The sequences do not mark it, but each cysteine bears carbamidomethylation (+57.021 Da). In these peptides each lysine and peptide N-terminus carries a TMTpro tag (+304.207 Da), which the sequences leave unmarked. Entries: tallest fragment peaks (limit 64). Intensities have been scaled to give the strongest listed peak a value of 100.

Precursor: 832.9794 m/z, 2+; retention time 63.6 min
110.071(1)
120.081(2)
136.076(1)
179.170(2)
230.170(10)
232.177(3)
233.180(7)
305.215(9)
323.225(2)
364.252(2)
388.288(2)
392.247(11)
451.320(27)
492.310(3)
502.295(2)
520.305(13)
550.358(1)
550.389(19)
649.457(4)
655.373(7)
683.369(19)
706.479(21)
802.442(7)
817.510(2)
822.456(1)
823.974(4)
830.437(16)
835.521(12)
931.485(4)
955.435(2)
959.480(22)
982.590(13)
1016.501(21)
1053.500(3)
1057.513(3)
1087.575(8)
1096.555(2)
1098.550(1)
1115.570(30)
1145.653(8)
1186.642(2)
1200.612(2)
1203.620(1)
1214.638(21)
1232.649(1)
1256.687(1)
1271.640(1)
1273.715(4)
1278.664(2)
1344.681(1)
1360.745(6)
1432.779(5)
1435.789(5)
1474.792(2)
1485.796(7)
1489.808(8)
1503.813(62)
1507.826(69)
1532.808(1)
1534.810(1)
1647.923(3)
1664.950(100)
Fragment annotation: 451.320 is y_1, 550.389 is y_2, 649.457 is y_3, 706.479 is y_4, 835.521 is y_5, 982.590 is y_6, 1145.653 is y_7, 1273.715 is y_8, 392.247 is b_1, 520.305 is b_2, 683.369 is b_3, 830.437 is b_4, 959.480 is b_5, 1016.501 is b_6, 1115.570 is b_7, 1214.638 is b_8, 817.510 is y_5-18, 1256.687 is y_8-17, 502.295 is b_2-18, 1098.550 is b_7-17, 364.252 is a_1, 492.310 is a_2, 655.373 is a_3, 802.442 is a_4, 931.485 is a_5, 1087.575 is a_7, 1186.642 is a_8, 823.974 is parent-18^2, 1664.950 is parent, 120.081 is F immonium, 136.076 is Y immonium, 305.215 is cleaved tag
Peptide: SQYFEGVVK
Probability correct: 0.99
Molecular formula: C65[13C]14H123N13[15N]4O21
Theoretical neutral mass: 1663.9431 Da
Cleavages seen: 8 of 8
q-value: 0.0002
Source protein: Protein kinase AMP-activated non-catalytic subunit gamma 2 (Prkag2, A0A140UHX4)
Order taken from the database: none

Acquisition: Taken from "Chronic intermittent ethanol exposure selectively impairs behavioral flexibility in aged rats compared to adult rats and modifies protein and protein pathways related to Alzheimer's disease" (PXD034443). The sample derives from Rattus norvegicus. Sample details: material: hippocampus; time: aged (70 weeks old at start); tmt mix: ethanol gavage and water gavage rats; fraction: 7. Proteins were cut into peptides with trypsin. The mass spectrometer was Q Exactive HF.